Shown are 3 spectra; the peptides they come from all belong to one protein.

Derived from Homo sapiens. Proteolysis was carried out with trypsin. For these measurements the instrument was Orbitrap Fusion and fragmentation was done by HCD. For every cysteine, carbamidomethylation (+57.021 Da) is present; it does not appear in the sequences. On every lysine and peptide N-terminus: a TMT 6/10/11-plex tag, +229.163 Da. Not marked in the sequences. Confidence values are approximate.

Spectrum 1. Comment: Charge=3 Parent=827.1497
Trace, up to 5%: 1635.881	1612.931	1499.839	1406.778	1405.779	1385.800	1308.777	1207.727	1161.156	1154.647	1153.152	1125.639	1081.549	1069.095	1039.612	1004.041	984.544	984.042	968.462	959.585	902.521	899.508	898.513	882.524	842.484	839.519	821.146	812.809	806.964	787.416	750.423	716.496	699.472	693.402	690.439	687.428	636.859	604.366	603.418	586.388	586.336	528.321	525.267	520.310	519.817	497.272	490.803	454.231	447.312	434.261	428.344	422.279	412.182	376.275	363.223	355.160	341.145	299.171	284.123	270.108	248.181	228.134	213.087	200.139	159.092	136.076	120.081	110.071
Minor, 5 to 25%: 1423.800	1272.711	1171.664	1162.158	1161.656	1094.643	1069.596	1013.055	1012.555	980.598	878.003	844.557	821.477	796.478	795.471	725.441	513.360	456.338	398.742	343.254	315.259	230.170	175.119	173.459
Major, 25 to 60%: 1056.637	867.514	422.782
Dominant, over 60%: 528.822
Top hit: LLGPDAAINLTDPDGALAKR - near certain
Interpreted peaks:
175.119 y1
603.418 y3
716.496 y4
844.557 y6
422.782 y6++
959.585 y7
1056.637 y8
528.822 y8++
1171.664 y9
586.336 y9++
1272.711 y10
636.859 y10++
1385.800 y11
693.402 y11++
1499.839 y12
750.423 y12++
1612.931 y13
806.964 y13++
842.484 y14++
878.003 y15++
984.042 y17++
1012.555 y18++
1069.095 y19++
343.254 b1
456.338 b2
513.360 b3
725.441 b5
796.478 b6
867.514 b7
980.598 b8
1094.643 b9
1207.727 b10
1308.777 b11
1423.800 b12
1635.881 b14
1153.152 b19++
586.388 y3-NH3
699.472 y4-NH3
1039.612 y8-NH3
519.817 y8-H2O++
520.310 y8-NH3++
1154.647 y9-NH3
1004.041 y18-NH3++
1405.779 b12-H2O
1406.778 b12-NH3
315.259 a1
428.344 a2
839.519 a7
821.146 parent-H2O+++
821.477 parent-NH3+++
200.139 int IN-CO
213.087 int PD
228.134 int IN
270.108 int GPD
284.123 int PDA
299.171 int AIN
341.145 int GPDA
355.160 int PDAA
454.231 int PDGAL
525.267 int PDGALA
230.170 tag ion
984.544 y17++ isotope
1013.055 y18++ isotope
1069.596 y19++ isotope

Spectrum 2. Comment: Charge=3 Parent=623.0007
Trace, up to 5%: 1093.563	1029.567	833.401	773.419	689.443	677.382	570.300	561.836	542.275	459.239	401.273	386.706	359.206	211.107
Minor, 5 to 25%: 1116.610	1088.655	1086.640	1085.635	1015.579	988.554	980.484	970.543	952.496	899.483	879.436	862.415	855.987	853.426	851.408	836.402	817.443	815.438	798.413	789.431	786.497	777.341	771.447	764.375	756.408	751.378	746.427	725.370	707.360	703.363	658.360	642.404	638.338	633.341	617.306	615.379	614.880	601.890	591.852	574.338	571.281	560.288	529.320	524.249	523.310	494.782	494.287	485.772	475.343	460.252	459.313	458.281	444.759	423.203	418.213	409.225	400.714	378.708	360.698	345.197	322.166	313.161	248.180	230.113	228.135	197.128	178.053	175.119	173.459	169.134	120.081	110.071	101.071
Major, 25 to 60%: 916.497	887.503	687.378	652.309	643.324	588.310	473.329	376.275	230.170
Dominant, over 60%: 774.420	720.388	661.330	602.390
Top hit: DNTTLLTQVQTTM(+15.99)R - near certain
Interpreted peaks:
175.119 y1
423.203 y3
524.249 y4
652.309 y5
751.378 y6
879.436 y7
980.484 y8
1093.563 y9
345.197 b1
459.239 b2
560.288 b3
661.330 b4
774.420 b5
887.503 b6
988.554 b7
1116.610 b8
359.206 y3-CH4SO
460.252 y4-CH4SO
588.310 y5-CH4SO
687.378 y6-CH4SO
815.438 y7-CH4SO
862.415 y7-NH3
1029.567 y9-CH4SO
542.275 b3-H2O
643.324 b4-H2O
756.408 b5-H2O
970.543 b7-H2O
633.341 a4
746.427 a5
101.071 Imm-Q
230.170 tag ion

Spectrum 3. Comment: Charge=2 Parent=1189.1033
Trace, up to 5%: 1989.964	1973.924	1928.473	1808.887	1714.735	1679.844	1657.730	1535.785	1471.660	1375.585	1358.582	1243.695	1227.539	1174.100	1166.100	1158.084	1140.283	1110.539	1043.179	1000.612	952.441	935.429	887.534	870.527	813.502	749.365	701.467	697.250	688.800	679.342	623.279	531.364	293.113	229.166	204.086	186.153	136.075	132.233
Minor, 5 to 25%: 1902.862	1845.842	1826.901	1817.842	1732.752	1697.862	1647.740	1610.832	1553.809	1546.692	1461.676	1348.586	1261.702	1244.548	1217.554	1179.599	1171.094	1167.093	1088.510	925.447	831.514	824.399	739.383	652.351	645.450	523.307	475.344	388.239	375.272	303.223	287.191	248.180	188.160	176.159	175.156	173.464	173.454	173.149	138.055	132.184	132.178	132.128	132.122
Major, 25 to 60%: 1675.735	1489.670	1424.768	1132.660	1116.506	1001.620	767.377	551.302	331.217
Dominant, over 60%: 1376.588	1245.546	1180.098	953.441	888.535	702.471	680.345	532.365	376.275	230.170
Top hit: TGYESGEYEMLGEGLGVK - near certain
Interpreted peaks:
376.275 y1
475.344 y2
532.365 y3
645.450 y4
702.471 y5
831.514 y6
888.535 y7
1001.620 y8
1132.660 y9
1261.702 y10
1424.768 y11
1553.809 y12
1610.832 y13
1697.862 y14
1826.901 y15
1989.964 y16
331.217 b1
388.239 b2
551.302 b3
680.345 b4
767.377 b5
824.399 b6
953.441 b7
1116.506 b8
1245.546 b9
1376.588 b10
1489.670 b11
1546.692 b12
1675.735 b13
1732.752 b14
1845.842 b15
1902.862 b16
813.502 y6-H2O
870.527 y7-H2O
1243.695 y10-H2O
1535.785 y12-H2O
1679.844 y14-H2O
1808.887 y15-H2O
749.365 b5-H2O
935.429 b7-H2O
1227.539 b9-H2O
1358.582 b10-H2O
1471.660 b11-H2O
1657.730 b13-H2O
1714.735 b14-H2O
303.223 a1
523.307 a3
652.351 a4
739.383 a5
925.447 a7
1088.510 a8
1217.554 a9
1348.586 a10
1461.676 a11
1647.740 a13
1817.842 a15
1180.098 parent-H2O++
293.113 int YE
136.075 Imm-Y
230.170 tag ion

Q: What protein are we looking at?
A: Dynactin subunit 2 (DCTN2, Q13561).

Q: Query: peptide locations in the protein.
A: TGYESGEYEMLGEGLGVK (79-96), LLGPDAAINLTDPDGALAKR (157-176), DNTTLLTQVQTTMR (366-379).

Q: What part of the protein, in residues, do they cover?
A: Of 401 residues, they cover 52 (13%).